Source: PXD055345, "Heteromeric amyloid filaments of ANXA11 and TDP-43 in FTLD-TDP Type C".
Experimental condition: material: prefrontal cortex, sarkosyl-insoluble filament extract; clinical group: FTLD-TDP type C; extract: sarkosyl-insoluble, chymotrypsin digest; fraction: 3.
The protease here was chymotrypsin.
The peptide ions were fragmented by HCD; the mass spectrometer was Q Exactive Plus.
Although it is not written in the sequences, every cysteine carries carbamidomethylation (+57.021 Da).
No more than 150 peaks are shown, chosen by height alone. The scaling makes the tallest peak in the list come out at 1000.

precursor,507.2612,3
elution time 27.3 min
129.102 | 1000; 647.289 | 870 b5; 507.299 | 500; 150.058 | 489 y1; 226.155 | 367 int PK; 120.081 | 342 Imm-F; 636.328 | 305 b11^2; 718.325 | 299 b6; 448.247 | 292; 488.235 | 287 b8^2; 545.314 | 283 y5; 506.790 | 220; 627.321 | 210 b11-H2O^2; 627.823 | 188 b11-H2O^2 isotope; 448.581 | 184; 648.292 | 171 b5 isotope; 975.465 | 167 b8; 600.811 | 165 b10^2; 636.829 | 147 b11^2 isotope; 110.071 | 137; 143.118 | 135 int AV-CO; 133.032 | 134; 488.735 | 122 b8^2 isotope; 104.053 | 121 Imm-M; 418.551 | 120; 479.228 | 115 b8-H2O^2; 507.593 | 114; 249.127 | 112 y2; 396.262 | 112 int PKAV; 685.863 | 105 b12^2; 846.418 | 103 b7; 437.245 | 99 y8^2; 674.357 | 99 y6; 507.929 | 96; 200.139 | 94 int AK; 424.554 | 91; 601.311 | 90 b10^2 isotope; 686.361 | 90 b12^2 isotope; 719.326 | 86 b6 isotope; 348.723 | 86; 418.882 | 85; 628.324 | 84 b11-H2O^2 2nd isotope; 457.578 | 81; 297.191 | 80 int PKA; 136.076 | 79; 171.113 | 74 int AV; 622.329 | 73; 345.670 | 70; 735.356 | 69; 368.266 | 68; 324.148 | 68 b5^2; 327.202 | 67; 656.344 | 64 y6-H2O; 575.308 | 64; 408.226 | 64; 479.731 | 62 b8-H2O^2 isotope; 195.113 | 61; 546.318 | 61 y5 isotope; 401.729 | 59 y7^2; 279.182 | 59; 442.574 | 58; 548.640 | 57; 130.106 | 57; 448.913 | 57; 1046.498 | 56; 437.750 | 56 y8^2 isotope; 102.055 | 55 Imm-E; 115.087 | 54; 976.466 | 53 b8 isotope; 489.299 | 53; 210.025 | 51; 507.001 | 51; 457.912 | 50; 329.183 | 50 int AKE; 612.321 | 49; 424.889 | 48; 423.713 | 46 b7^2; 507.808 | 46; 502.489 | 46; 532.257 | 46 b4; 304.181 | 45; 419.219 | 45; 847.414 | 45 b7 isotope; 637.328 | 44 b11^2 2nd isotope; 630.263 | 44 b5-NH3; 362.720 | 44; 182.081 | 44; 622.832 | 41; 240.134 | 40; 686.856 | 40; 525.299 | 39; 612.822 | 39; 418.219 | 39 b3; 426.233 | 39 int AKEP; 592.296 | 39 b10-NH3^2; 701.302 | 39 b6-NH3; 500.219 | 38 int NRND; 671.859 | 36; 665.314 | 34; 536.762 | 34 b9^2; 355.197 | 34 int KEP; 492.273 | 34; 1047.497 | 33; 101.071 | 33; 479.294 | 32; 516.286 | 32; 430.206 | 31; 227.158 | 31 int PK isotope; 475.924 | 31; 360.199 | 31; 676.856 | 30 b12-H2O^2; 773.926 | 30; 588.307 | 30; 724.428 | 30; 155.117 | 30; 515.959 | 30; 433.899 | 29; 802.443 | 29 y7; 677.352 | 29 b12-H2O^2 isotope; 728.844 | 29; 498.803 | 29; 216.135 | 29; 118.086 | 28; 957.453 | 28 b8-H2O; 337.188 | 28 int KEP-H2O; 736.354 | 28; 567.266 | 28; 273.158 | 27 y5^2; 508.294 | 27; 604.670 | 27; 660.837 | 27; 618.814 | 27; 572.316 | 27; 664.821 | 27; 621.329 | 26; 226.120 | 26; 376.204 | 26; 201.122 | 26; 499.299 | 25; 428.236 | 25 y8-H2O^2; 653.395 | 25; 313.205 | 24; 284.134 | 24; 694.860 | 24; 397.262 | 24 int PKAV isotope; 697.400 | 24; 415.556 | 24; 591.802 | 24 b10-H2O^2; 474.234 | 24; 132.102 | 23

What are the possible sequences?
FNRNDAKEPKAVM
ID confidence: confident, 99%